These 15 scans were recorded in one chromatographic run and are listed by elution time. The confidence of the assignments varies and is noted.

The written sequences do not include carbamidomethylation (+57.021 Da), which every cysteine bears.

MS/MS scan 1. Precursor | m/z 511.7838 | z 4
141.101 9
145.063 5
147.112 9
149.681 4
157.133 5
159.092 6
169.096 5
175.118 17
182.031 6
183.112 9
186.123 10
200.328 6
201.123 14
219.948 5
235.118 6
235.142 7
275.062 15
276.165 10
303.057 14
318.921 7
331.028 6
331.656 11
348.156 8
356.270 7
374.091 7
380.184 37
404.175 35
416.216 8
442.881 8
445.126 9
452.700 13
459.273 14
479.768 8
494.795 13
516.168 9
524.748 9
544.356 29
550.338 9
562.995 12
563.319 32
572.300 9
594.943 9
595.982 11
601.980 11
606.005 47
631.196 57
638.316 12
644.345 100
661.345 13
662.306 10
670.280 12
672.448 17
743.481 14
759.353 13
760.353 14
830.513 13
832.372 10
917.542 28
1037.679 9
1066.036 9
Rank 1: LDELRDEGKASSAKQRLK
P(correct): 99%
Peak assignments: y1 147.112; a2 201.123; y8++ 459.273; y9++ 494.795; y4 544.356; y10-NH3++ 550.338; y15+++ 562.995; y16+++ 606.005; y17+++ 644.345; y5 672.448; y6 743.481; y7 830.513; y8 917.542

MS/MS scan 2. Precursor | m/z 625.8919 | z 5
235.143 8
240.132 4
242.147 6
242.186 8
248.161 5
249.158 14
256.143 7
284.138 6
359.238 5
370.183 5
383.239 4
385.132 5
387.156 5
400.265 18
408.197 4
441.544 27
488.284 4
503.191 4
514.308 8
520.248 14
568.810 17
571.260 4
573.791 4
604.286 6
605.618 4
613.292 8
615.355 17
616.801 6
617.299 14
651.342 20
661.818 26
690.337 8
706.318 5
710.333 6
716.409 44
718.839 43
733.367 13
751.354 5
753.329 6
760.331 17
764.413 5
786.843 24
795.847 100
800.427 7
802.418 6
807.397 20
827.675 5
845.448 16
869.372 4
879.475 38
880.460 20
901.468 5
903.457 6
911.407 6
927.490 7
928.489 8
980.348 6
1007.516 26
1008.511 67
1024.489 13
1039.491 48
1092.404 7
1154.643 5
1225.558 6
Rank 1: AGLEKNYCRNPDGDVGGPWCYTTNPRK
P(correct): 90%
Peak assignments: b3 242.147; internal-PW-CO 256.143; internal-PW 284.138; y3-NH3 383.239; internal-PDGD 385.132; y3 400.265; y10+++ 441.544; y4 514.308; y8++ 520.248; y9-H2O++ 604.286; y9++ 613.292; y5 615.355; y10++ 661.818; y11++ 690.337; y12-NH3++ 710.333; y6 716.409; y12++ 718.839; b14-H2O++ 786.843; b14++ 795.847; y7 879.475; y8 1039.491; y9 1225.558

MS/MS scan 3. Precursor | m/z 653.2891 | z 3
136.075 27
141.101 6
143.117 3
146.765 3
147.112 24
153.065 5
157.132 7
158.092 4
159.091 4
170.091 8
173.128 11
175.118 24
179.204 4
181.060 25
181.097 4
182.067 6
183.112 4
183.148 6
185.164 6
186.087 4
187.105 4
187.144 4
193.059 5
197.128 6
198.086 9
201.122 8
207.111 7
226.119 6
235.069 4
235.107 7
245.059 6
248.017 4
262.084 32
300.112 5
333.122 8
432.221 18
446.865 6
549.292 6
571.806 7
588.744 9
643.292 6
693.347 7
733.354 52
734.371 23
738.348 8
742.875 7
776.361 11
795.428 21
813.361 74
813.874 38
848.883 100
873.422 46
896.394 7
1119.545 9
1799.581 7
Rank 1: NM(ox)ACYCRIPACIAGER
P(correct): 99%
Peak assignments: immonium Y 136.075; y1-NH3 158.092; y1 175.118; y3++ 181.097; b2-CH4SO 198.086; b2-NH3 245.059; b2 262.084; b3 333.122; y4 432.221; y10++ 571.806; y12++ 733.354; y7 776.361; y13++ 813.361; y14++ 848.883; y8 873.422

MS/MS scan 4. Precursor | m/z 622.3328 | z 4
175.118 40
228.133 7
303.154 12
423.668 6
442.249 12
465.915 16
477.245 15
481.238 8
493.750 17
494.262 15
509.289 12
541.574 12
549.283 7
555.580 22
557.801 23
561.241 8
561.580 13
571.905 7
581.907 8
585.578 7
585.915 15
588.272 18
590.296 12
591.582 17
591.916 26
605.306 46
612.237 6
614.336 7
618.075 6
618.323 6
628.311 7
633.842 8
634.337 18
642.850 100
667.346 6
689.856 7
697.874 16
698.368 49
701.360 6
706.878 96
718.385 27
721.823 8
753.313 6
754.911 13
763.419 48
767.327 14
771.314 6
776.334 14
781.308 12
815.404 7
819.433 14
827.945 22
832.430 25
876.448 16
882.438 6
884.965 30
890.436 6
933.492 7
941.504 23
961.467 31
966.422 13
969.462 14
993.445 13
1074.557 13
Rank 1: KGGSFQLNELQGLKSCHTGLRR
P(correct): 99%
Peak assignments: y1 175.118; internal-LN 228.133; b6++ 303.154; b5 477.245; b9++ 481.238; y8++ 493.750; y13+++ 509.289; y9-NH3++ 549.283; y9++ 557.801; b6-NH3 588.272; b6 605.306; y10++ 614.336; p-NH3++++ 618.075; p-NH3++++ 13C 618.323; y11-H2O++ 633.842; y11-NH3++ 634.337; y11++ 642.850; y12-H2O++ 697.874; y12-NH3++ 698.368; b7-NH3 701.360; y12++ 706.878; b7 718.385; y13-NH3++ 754.911; y13++ 763.419; b8-NH3 815.404; y14-NH3++ 819.433; y14++ 827.945; b8 832.430; y15-NH3++ 876.448; y7-NH3 882.438; y15++ 884.965; y16++ 941.504; b9 961.467; y8-NH3 969.462; b10 1074.557

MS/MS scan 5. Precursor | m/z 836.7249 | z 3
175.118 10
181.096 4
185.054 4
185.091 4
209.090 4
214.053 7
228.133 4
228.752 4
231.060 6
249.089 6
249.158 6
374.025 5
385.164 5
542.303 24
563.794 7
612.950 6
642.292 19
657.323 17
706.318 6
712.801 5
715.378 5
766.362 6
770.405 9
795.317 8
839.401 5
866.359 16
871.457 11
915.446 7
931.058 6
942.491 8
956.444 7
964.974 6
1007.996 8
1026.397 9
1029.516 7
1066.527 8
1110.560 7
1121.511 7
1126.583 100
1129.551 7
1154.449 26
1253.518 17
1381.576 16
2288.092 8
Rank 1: DDDGALHAACQVQPSATLDAAQPR selected as M+1
P(correct): 90%
Peak assignments: y1 175.118; internal-PS 185.091; internal-QV 228.133; b2 231.060; y5 542.303; y11++ 563.794; y6 657.323; y7 770.405; b8 795.317; b9 866.359; y8 871.457; y9 942.491; b10 1026.397; y10 1029.516; y11 1126.583; b11 1154.449; b12 1253.518; b13 1381.576

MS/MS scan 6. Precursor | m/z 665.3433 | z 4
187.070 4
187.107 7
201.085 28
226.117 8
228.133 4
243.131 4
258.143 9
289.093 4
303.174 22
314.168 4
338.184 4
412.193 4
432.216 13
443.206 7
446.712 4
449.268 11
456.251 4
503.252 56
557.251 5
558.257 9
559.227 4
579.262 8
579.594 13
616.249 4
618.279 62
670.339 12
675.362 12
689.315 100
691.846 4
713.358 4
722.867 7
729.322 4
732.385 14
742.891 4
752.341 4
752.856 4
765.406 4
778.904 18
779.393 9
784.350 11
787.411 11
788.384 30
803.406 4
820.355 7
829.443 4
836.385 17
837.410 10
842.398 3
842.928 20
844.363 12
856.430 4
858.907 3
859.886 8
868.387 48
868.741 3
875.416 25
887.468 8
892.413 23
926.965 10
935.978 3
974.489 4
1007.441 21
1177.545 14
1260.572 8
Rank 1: AEIENIKKQCQTLQVSVADAEQR
P(correct): 99%
Peak assignments: internal-AD 187.070; internal-VS 187.107; b2 201.085; internal-NI 228.133; internal-EI 243.131; internal-SVA 258.143; internal-QC 289.093; y2 303.174; b3 314.168; y3 432.216; b4 443.206; y4 503.252; b5 557.251; y5 618.279; b6 670.339; y6 689.315; b12-H2O++ 713.358; y13++ 722.867; b13++ 778.904; y7 788.384; b14++ 842.928; y8 875.416; b16++ 935.978; y9 974.489

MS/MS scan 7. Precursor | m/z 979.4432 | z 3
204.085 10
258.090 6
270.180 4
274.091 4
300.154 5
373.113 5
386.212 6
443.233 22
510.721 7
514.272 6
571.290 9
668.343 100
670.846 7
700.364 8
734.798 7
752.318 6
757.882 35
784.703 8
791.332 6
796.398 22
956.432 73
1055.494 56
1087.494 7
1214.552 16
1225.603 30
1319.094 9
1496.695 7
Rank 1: LGEPCDQLHVCDASQGLVCQPGAGPGGR selected as M+1
P(correct): 30%
Could also be: LGEPCDQLHVCDASQ(deam)GLVCQPGAGPGGR (prob. 30%); LGEPCDQ(deam)LHVCDASQGLVCQPGAGPGGR (prob. 30%)
Peak assignments (first sequence): internal-PC 258.090; internal-GLV 270.180; b3 300.154; internal-PCD 373.113; y4 386.212; y5 443.233; y6 514.272; y7 571.290; y8 668.343; y9 796.398; y10 956.432; y11 1055.494; y13 1225.603

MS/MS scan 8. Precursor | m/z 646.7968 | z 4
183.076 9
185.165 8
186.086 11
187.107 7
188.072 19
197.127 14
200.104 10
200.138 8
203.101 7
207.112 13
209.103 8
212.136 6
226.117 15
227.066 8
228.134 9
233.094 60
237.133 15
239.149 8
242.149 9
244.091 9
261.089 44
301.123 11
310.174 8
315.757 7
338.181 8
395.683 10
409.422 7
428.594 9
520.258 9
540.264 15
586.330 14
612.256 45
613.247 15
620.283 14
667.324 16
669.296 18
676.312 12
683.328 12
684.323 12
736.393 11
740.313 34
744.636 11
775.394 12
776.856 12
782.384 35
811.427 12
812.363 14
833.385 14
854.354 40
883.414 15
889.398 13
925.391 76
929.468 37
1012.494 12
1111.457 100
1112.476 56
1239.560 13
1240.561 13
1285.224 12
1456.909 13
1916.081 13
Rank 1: MEWNKEAAANAQKWANQCNYR selected as M+1
P(correct): 90%
Peak assignments: internal-AN 186.086; internal-AQ 200.104; a2 233.094; b2 261.089; y2 338.181; y4 612.256; y9++ 620.283; y10++ 684.323; y5 740.313; y12++ 776.856; y13++ 812.363; y6 854.354; y15++ 883.414; b7 889.398; y7 925.391; y8 1111.457; y9 1239.560; y9 13C 1240.561

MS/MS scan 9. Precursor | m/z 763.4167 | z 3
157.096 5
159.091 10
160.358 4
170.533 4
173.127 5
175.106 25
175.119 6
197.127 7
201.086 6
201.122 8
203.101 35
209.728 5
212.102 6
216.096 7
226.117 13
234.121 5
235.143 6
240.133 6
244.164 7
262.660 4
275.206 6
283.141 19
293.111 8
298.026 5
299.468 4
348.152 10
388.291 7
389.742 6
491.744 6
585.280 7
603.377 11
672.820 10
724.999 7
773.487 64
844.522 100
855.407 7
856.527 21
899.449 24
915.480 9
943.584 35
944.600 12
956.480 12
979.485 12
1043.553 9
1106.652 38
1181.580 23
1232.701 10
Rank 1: TTYEKYLGPQYVAGITNLKK selected as M+1
P(correct): 90%
Peak assignments: a2 175.106; b2 203.101; internal-TN 216.096; internal-PQ 226.117; y2 275.206; internal-GPQ 283.141; internal-YE 293.111; b3-H2O 348.152; y3 388.291; y5 603.377; b11++ 672.820; y7 773.487; y8 844.522; b7 899.449; y9 943.584; b8 956.480; y10 1106.652; b10 1181.580

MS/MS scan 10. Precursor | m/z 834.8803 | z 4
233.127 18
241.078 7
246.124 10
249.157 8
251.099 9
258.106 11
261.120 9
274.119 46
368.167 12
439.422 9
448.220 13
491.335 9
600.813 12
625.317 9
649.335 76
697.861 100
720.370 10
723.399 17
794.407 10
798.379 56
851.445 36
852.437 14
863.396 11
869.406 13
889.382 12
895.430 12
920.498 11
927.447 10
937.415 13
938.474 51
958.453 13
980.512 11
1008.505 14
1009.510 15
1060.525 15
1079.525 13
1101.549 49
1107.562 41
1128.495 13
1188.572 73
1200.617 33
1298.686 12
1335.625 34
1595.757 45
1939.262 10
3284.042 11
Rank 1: LCAGTGENKCAFSSQEPYFSYSGAFKCLR selected as M+1
P(correct): 90%
Peak assignments: a2 246.124; b2 274.119; y3 448.220; y5 723.399; y13++ 798.379; y7 851.445; y8 938.474; y9 1101.549; y10 1188.572; y11 1335.625; y13 1595.757

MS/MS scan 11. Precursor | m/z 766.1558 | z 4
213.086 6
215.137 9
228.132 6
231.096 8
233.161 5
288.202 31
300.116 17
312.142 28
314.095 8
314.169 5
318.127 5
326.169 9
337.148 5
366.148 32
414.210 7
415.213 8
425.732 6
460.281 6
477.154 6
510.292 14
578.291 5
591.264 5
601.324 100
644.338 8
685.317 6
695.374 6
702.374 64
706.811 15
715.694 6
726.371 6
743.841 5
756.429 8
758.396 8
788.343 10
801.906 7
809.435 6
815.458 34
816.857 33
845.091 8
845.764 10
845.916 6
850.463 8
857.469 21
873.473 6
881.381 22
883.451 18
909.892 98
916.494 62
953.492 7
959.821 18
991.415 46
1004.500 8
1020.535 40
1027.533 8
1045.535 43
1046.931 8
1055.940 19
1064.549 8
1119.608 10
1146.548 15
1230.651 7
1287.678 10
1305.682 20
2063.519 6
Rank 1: AIETLIKNFHQYSVEGGKETLTPSELR selected as M+1
P(correct): 90%
Peak assignments: internal-ET-H2O 213.086; internal-TL 215.137; internal-ET 231.096; y2 288.202; b3 314.169; b4 415.213; b5-H2O 510.292; y5 601.324; y12++ 644.338; y6 702.374; b19+++ 715.694; y14++ 758.396; y15++ 801.906; y7 815.458; y22+++ 845.091; y16++ 883.451; y8 916.494; y9-H2O 1027.533; y9 1045.535; b19-NH3++ 1064.549; y20++ 1146.548; y11 1230.651; y12 1287.678

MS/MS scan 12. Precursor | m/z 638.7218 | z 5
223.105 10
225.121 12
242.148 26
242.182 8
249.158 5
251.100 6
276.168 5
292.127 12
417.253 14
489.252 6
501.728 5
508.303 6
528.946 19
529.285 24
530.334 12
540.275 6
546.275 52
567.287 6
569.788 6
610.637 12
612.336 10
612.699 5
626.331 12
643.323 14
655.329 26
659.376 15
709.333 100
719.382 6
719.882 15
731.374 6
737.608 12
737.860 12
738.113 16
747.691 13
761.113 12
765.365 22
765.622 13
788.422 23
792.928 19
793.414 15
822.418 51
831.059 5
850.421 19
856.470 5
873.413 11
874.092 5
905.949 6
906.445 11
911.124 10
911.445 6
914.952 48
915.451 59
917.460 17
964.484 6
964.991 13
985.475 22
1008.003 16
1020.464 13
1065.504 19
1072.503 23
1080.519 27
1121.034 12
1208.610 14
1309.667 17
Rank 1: LQSELKTMQDSVEDFKTKYEEEINKR selected as M+1
P(correct): 90%
Peak assignments: b2-NH3 225.121; b2 242.148; y3 417.253; y12+++ 528.946; y12+++ 13C 529.285; y4 530.334; y13+++ 567.287; y15+++ 643.323; y10++ 655.329; y5 659.376; y11++ 719.382; y11++ 13C 719.882; y6 788.422; y12++ 792.928; y13++ 850.421; y21+++ 873.413; y14-H2O++ 905.949; y14-NH3++ 906.445; y22+++ 911.124; y14++ 914.952; y14++ 13C 915.451; y7 917.460; y15++ 964.484; y15++ 13C 964.991; y16++ 1008.003; y17++ 1065.504; y8 1080.519; y18-NH3++ 1121.034; y9 1208.610; y10 1309.667
Looks chimeric with: GFSYLYGAWGR, 2+, precursor 638.81. Ions: b3 292.127; y4 489.252; y5 546.275; y6 709.333; y7 822.418; y8 985.475

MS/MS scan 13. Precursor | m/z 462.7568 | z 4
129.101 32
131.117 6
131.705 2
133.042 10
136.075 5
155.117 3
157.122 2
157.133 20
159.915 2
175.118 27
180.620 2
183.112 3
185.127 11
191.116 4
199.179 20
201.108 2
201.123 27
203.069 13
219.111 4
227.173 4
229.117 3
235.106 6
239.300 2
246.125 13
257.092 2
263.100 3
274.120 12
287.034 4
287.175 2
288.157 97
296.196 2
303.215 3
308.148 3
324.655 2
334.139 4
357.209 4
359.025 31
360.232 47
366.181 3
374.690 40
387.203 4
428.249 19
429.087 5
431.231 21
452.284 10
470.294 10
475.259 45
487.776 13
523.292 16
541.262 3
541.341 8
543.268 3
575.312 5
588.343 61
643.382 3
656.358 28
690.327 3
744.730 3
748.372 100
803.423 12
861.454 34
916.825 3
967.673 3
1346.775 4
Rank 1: DLKLADFALLCLDGKR
P(correct): 99%
Peak assignments: immonium C(cam) 133.042; internal-LA-CO 157.133; y1 175.118; y3++ 180.620; internal-LA 185.127; internal-FA-CO 191.116; internal-LL-CO 199.179; a2 201.123; internal-FA 219.111; internal-LL 227.173; b2 229.117; internal-DF-CO 235.106; internal-LC-CO 246.125; internal-DF 263.100; internal-LC 274.120; y2 303.215; internal-ADF 334.139; b3 357.209; y3 360.232; y6-NH3++ 366.181; y6++ 374.690; internal-LLC 387.203; internal-KLAD 428.249; y7++ 431.231; b4-H2O 452.284; b4 470.294; y4 475.259; y8++ 487.776; y9++ 523.292; y5 588.343; b6 656.358; y6 748.372; b7 803.423; y7 861.454

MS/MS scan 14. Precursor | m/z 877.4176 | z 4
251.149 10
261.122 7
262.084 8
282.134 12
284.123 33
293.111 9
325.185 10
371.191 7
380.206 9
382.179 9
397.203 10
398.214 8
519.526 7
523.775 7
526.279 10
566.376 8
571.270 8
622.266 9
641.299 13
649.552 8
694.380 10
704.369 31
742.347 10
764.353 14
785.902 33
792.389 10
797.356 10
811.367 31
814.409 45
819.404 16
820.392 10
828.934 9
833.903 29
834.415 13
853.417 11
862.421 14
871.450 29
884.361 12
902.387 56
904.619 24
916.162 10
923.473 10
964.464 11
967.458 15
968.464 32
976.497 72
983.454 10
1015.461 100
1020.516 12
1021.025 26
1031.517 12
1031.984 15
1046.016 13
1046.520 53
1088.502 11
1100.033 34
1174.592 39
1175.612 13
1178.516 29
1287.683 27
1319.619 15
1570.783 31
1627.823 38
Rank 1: HFIQDTCLYECSPNLGPWIQQVDQSWRK selected as M+1
P(correct): 90%
Peak assignments: internal-TC 262.084; internal-YE 293.111; internal-PNL 325.185; b3-H2O 380.206; b3 398.214; y8++ 523.775; b4 526.279; b5 641.299; y5 704.369; b6 742.347; y12++ 785.902; y13++ 814.409; y6 819.404; b7-H2O 884.361; b7 902.387; y16++ 976.497; b8 1015.461; y8 1046.520; y18++ 1100.033; y9 1174.592; b9 1178.516; y10 1287.683; y12 1570.783; y13 1627.823

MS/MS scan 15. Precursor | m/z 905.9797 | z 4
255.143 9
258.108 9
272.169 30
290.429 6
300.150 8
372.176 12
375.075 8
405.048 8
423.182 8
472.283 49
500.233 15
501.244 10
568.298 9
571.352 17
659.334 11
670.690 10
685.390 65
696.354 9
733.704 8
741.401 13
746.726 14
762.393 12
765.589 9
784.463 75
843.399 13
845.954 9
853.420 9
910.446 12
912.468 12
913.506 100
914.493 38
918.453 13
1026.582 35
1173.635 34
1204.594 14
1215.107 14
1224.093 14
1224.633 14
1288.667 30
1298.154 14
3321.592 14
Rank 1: IEEQLTLEKLHEWTKPENLDFIEVNVSLPR selected as M+1
P(correct): 55%
Could also be: IEEQLTLEKLHEWTKPEN(deam)LDFIEVNVSLPR (prob. 35%)
The 1 Da shift has two readings: isotope or deamidation.
Peak assignments (first sequence): y2-NH3 255.143; internal-EQ 258.108; y2 272.169; b3 372.176; y4 472.283; b4 500.233; y5 571.352; y6 685.390; b6-H2O 696.354; y7 784.463; y8 913.506; y9 1026.582; y10 1173.635; b20-H2O++ 1215.107; b20++ 1224.093; y11 1288.667

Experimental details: Sampled organism(s): Homo sapiens. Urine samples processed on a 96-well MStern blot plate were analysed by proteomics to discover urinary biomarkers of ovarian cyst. Experimental condition: material: urine; method: MStern blot, Q Exactive, 75 min gradient, DDA. The proteins were cleaved with trypsin. The fragmentation method was HCD.